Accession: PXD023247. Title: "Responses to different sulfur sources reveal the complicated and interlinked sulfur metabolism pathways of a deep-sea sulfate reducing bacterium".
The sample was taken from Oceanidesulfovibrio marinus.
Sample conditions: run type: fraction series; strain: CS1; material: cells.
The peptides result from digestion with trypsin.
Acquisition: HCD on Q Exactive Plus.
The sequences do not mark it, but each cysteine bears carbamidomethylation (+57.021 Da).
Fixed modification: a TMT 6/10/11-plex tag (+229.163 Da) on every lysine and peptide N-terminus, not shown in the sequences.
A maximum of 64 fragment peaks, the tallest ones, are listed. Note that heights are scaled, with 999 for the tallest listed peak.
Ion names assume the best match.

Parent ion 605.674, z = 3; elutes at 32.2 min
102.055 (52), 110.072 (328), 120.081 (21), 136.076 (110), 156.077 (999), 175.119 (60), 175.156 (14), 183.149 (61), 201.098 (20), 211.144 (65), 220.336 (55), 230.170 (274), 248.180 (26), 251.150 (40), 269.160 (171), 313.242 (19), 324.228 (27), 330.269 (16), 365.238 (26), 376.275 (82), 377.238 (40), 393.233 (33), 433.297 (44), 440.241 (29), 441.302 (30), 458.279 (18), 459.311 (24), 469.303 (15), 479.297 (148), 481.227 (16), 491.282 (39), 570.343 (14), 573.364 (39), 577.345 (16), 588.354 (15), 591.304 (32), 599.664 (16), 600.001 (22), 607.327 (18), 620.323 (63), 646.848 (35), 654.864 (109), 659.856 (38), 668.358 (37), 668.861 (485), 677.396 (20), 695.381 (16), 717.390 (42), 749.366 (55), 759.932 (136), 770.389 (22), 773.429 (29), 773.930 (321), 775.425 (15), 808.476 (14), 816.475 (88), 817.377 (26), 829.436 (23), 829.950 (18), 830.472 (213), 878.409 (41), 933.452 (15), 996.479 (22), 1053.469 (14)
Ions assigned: [(102.055, "Imm-E"), (110.072, "Imm-H"), (120.081, "Imm-F"), (156.077, "y1"), (183.149, "internal-PL-CO"), (211.144, "internal-PL"), (230.170, "whole tag"), (251.150, "y2-H2O"), (269.160, "y2"), (324.228, "internal-PLL"), (377.238, "b1"), (441.302, "internal-TK-H2O"), (459.311, "internal-TK"), (469.303, "y6^2"), (479.297, "y4"), (491.282, "b2"), (570.343, "internal-ETK-H2O"), (588.354, "internal-ETK"), (599.664, "precursor-H2O^3"), (600.001, "precursor-NH3^3"), (620.323, "b3"), (659.856, "b7-H2O^2"), (668.861, "b7^2"), (717.390, "b8^2"), (749.366, "b4"), (773.930, "b9^2"), (830.472, "b10^2"), (878.409, "b5")]
Peptide: FNEEETKPLLH (0.99)
Modified residues: only the fixed ones
Molecular formula: C77[13C]8H133N17[15N]2O24
Calculated monoisotopic mass: 1813.9980 Da
Bonds covered: 9 of 10
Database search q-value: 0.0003
Termini: one end was not made by the enzyme
Order not shown by the fragments: T6-K7